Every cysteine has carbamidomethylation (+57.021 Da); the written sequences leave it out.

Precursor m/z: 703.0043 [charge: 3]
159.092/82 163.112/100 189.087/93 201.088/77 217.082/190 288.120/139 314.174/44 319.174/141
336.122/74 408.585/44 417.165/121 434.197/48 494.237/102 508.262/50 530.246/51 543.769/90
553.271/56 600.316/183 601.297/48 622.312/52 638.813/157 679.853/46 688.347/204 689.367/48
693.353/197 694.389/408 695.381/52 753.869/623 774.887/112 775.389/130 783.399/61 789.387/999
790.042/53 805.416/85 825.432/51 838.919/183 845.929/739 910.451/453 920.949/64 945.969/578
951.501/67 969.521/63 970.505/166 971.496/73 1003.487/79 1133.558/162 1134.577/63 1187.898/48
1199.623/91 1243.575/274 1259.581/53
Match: TDAELAMVTEELDRVN[Deamidated]GSR
P(correct): 98%
Mods: deamidation on N16 | Calculated monoisotopic mass: 2105.9899 Da | Precursor mass error: +0.5 ppm | Source protein: Chromosome partition protein Smc (smc1, A0A0D8FW87) | Protein positions: 310-328 | Neutral mass: 2105.991 Da | Order not shown by the fragments: T9-D13, R14-V15, G17-R19
Annotated peaks:
159.092/82 [?] 163.112/100 [?] 189.087/93 [a2+] 201.088/77 [internal-AE] 217.082/190 [b2+] 288.120/139 [b3+] 314.174/44 [internal-AEL] 319.174/141 [y3+]
336.122/74 [?] 408.585/44 [?] 417.165/121 [b4+] 434.197/48 [y4+] 494.237/102 [?] 508.262/50 [?] 530.246/51 [b5+] 543.769/90 [?]
553.271/56 [?] 600.316/183 [?] 601.297/48 [?] 622.312/52 [?] 638.813/157 [y11++] 679.853/46 [?] 688.347/204 [y12++] 689.367/48 [y6+]
693.353/197 [?] 694.389/408 [?] 695.381/52 [?] 753.869/623 [y13++] 774.887/112 [?] 775.389/130 [?] 783.399/61 [?] 789.387/999 [y14++]
790.042/53 [?] 805.416/85 [?] 825.432/51 [?] 838.919/183 [?] 845.929/739 [y15++] 910.451/453 [y16++] 920.949/64 [?] 945.969/578 [y17++]
951.501/67 [?] 969.521/63 [?] 970.505/166 [?] 971.496/73 [?] 1003.487/79 [y18++] 1133.558/162 [?] 1134.577/63 [?] 1187.898/48 [?]
1199.623/91 [?] 1243.575/274 [?] 1259.581/53 [y11-NH3+]

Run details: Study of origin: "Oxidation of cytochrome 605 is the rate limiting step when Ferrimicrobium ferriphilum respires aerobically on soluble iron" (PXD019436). Sample from Ferrimicrobium acidiphilum DSM 19497. Recorded for this sample: strain: DSM 19497; material: cells. Enzymatic digestion was performed using trypsin. The spectra come from Orbitrap Fusion, and fragmentation was by HCD.